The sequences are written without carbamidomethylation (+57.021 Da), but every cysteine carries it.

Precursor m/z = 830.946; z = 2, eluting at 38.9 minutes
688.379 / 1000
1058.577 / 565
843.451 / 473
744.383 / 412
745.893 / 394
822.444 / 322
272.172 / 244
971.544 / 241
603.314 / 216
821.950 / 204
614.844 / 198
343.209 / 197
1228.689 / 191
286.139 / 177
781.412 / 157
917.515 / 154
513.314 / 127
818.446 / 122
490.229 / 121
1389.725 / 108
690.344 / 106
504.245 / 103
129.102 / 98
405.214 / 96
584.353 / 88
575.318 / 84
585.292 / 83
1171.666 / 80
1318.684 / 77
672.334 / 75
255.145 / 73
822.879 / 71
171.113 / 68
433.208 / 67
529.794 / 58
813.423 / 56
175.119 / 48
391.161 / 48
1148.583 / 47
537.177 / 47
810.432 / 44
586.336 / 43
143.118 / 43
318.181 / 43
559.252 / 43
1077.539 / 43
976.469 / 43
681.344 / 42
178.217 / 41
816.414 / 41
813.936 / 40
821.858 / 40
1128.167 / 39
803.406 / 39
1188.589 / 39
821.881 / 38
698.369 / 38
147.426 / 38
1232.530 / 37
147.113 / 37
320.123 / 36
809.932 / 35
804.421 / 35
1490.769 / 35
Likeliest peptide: VADFGLSKVCAGLAPR
Confidence: 99%
Close rivals: none in contention
Mods: only the fixed ones | Formula: C73H121N21O21S | Backbone bonds with an ion: 14 of 15 | Neutral mass: 1659.877 Da | Residues the ladder does not order: G12-L13
Peak annotations:
175.119 y1+
272.172 y2+
343.209 y3+
513.314 y5+
584.353 y6+
744.383 y7+
843.451 y8+
971.544 y9+
1058.577 y10+
529.794 y10++
1171.666 y11+
586.336 y11++
1228.689 y12+
614.844 y12++
688.379 y13++
1490.769 y14+
745.893 y14++
781.412 y15++
171.113 b2+
286.139 b3+
433.208 b4+
490.229 b5+
603.314 b6+
690.344 b7+
818.446 b8+
917.515 b9+
1077.539 b10+
1148.583 b11+
1318.684 b13+
1389.725 b14+
255.145 y2-NH3+
672.334 b7-H2O+
143.118 a2+
405.214 a4+
575.318 a6+
318.181 int FGL
320.123 int DFG
391.161 int ADFG

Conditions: The sample: run type: standard. Fragmentation was carried out by HCD. No biological sample was used; the peptides were synthesised.